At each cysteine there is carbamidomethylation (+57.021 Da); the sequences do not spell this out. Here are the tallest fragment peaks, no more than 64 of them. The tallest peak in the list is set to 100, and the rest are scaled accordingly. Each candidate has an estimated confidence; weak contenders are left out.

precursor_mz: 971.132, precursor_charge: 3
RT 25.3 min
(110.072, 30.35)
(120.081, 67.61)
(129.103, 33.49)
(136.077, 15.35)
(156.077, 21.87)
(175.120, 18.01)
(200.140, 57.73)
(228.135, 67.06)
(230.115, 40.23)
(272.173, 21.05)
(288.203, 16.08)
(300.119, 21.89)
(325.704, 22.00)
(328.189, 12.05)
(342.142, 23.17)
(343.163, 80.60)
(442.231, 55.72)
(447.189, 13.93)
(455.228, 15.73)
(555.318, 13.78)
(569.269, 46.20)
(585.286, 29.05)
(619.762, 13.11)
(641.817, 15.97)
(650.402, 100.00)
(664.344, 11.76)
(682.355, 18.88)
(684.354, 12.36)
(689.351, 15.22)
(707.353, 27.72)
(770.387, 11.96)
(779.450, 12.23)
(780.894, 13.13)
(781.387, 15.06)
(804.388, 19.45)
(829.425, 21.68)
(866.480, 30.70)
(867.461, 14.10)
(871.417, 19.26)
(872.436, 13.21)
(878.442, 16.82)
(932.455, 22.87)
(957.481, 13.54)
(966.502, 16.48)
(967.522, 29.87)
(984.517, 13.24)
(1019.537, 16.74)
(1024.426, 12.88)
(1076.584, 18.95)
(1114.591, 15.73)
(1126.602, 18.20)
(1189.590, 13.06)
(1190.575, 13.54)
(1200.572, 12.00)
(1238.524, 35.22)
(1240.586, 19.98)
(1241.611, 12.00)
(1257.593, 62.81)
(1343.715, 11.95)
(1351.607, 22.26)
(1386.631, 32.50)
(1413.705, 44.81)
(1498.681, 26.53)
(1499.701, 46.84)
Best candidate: KTSFDQDSDVDIFPSDFTSEPPALPR, 90%
Molecular formula: C129H191N31O46 | Explained intensity: 34% | Cleavages seen: 11 of 25 | Measured neutral mass: 2910.374 Da | Stretches of unproven order: K1-D9, V10-D11, P14-D16, P21-L24
Matched peaks: 650.402 y6; 120.081 immonium F; 1413.705 y13; 1238.524 b11; 866.480 y8; 967.522 y9; 707.353 y13++; 1498.681 b13; 1351.607 b12; 325.704 y6++; 300.119 internal-PSD; 272.173 y2; 175.120 y1; 1114.591 y10; 447.189 internal-FPSD; 780.894 y14++; 619.762 b11++; 1024.426 b9; 779.450 y7; 328.189 internal-VDI

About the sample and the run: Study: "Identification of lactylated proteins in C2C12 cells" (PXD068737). The biological source of the sample is Mus musculus. Enzyme used for proteolysis: trypsin. The spectra come from Orbitrap Exploris 480, and fragmentation was by HCD.